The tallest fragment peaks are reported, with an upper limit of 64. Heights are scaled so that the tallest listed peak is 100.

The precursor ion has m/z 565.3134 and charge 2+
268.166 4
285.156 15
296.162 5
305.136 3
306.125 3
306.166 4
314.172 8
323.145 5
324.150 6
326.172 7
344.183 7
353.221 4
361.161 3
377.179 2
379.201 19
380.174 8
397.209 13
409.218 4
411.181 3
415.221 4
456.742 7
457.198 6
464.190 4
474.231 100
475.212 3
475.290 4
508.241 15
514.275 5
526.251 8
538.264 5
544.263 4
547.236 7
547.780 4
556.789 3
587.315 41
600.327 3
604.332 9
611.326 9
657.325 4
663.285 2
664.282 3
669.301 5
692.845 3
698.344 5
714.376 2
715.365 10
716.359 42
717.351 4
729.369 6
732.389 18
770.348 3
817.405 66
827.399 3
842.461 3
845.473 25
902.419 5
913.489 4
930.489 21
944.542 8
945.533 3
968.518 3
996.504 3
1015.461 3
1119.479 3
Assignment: ANVLQESQLK - 99%
Modifications: none
Precursor mass error: -1.5 ppm
Neutral mass: 1128.612 Da
Stretches of unproven order: A1-N2, S7-K10
Identified fragments: 845.473 = y(7), 732.389 = y(6), 285.156 = b(3), 715.365 = y(6)-NH3, 604.332 = y(5), 944.542 = y(8), 475.290 = y(4), 714.376 = y(6)-H2O
Looks chimeric with: EALTEIPSDR (2+), giving 314.172 = b(3), 377.179 = y(3), 415.221 = b(4), 474.231 = y(4), 544.263 = b(5), 587.315 = y(5), 716.359 = y(6), 817.405 = y(7), 930.489 = y(8)

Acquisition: organism=Myxococcus xanthus. Experimental condition: material: cells; treatment: biotin 100 µM and cephalexin 35 µg/ml; time: 4 h; medium: 1% CTT liquid medium; extract: streptavidin enrichment of biotinylated proteins, on-bead tryptic digest. The protease here was trypsin. Mass spectrometer Orbitrap Exploris 480, fragmentation HCD.